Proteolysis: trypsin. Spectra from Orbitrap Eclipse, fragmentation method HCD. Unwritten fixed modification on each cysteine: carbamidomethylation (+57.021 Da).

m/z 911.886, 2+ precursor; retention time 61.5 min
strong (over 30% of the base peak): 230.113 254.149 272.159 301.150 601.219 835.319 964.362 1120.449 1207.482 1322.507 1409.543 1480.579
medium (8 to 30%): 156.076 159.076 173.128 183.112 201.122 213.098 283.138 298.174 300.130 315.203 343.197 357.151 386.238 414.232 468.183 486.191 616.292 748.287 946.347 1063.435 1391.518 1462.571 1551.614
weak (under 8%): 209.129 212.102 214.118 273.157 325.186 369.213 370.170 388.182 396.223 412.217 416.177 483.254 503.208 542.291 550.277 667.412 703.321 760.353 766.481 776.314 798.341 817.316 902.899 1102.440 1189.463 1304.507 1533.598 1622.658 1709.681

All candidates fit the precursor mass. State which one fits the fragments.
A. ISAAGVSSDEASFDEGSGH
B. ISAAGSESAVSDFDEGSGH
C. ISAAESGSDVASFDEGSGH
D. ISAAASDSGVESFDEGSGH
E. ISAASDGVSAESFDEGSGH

D, namely ISAAASDSGVESFDEGSGH. Series b and y, matched ions: 16 for A, 19 for B, 21 for C, 25 for D and 17 for E.

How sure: 99%
Ion assignments: y1 (156.076) | y2 (213.098) | y3 (300.130) | y4 (357.151) | y5 (486.191) | y6 (601.219) | y7 (748.287) | y8 (835.319) | y9 (964.362) | y10 (1063.435) | y11 (1120.449) | y12 (1207.482) | y13 (1322.507) | y14 (1409.543) | y15 (1480.579) | y16 (1551.614) | y16^2 (776.314) | y17 (1622.658) | y18 (1709.681) | b2 (201.122) | b3 (272.159) | b4 (343.197) | b5 (414.232) | b7 (616.292) | b8 (703.321) | y5-H2O (468.183) | y8-H2O (817.316) | y9-H2O (946.347) | y11-H2O (1102.440) | y12-H2O (1189.463) | y13-H2O (1304.507) | y14-H2O (1391.518) | y15-H2O (1462.571) | y16-H2O (1533.598) | b2-H2O (183.112) | b3-H2O (254.149) | b4-H2O (325.186) | b5-H2O (396.223) | b6-H2O (483.254) | a2 (173.128) | a4 (315.203) | a5 (386.238) | int. SA (159.076) | int. SAA-H2O (212.102) | int. AAA (214.118) | int. SAA (230.113) | int. SAAA (301.150)